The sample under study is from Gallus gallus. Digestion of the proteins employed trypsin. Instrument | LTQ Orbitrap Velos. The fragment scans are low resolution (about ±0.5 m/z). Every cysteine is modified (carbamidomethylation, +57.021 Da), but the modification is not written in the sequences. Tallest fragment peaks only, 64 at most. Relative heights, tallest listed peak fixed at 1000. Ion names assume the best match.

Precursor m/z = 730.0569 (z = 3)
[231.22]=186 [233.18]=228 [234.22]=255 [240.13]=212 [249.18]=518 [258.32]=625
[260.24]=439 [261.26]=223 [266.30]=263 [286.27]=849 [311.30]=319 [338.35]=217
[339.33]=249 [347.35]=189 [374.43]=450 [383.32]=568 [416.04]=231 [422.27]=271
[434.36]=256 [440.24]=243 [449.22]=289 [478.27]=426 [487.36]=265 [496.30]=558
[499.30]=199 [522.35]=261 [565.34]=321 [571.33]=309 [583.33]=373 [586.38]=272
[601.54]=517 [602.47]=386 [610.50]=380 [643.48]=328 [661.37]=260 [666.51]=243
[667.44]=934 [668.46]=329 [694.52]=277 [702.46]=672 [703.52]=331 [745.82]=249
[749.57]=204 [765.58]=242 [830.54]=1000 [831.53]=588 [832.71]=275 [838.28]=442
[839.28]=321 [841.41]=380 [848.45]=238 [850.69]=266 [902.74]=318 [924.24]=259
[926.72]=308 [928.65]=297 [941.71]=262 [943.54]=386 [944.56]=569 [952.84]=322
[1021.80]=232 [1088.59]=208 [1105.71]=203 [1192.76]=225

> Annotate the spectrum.
260.24,y2+
496.30,y4+
830.54,y7+
943.54,y8+
902.74,y16++
286.27,b2+
1021.80,b18++
610.50,y5+ or b5+
667.44,y6+ or b6+
838.28,y15++ or b15-H2O++
831.53,y7+ M+1

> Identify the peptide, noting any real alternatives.
VWVKPGSEQSFLYGNHVLK (0.99)

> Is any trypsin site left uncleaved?
None present.